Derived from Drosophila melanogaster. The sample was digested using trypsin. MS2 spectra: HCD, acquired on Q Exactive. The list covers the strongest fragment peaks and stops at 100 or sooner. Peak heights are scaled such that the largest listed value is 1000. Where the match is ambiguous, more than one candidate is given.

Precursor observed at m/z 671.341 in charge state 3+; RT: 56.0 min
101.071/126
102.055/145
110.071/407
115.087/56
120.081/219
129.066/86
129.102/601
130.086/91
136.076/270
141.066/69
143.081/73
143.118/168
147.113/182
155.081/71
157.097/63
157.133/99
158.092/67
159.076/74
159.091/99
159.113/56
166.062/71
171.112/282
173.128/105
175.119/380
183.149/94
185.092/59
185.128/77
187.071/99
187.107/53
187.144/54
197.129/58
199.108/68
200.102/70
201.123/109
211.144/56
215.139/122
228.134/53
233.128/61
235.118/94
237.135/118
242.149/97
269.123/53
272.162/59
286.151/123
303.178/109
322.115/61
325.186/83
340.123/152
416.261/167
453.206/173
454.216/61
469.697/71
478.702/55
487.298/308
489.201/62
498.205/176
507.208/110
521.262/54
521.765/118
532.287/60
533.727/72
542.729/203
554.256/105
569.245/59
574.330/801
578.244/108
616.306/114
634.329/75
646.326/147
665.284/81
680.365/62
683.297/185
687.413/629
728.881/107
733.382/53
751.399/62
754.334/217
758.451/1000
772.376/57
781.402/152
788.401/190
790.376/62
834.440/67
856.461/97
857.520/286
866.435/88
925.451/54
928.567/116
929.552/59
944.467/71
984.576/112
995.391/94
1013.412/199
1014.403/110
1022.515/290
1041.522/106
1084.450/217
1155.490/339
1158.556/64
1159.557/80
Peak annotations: imm(Q) at 101.071; imm(E) at 102.055; imm(H) at 110.071; int AA-CO at 115.087; int GA at 129.066; int SA-H2O at 141.066; int AA at 143.081; int AV-CO at 143.118; int AL-CO at 157.133; y1-NH3 at 158.092; int SA at 159.076; int AV at 171.112; int LS-CO at 173.128; y1 at 175.119; int AL at 185.128; int AN[+0.9840] at 187.071; int LT-CO at 187.144; int LT-H2O at 197.129; int GAA at 200.102; int LS at 201.123; int LT at 215.139; int IQ at 242.149; int ALS at 272.162; y2-NH3 at 286.151; y2 at 303.178; b3-H2O at 322.115; b3 at 340.123; y3 at 416.261; b4 at 453.206; b9-H2O++ at 469.697; b9++ at 478.702; y4 at 487.298; b10-H2O++ at 498.205; b10++ at 507.208; b11-H2O++ at 533.727; b11++ at 542.729; b5 at 554.256; b12-H2O++ at 569.245; y5 at 574.330; b12++ at 578.244; b6-H2O at 665.284; b6 at 683.297; y6 at 687.413; b7 at 754.334; y7 at 758.451; y8 at 857.520; b10 at 1013.412; b11 at 1084.450; b12 at 1155.490
Candidate peptides:
  DSHLTEAN[+0.9840]SGAAVALSAIQR, good, 95%
Mods: deamidation on N8 | Molecular formula: C83H138N26O32 | Calculated monoisotopic mass: 2010.9970 Da | Share of listed intensity explained: 62% | Residues the ladder does not order: D1-H3, N8-S9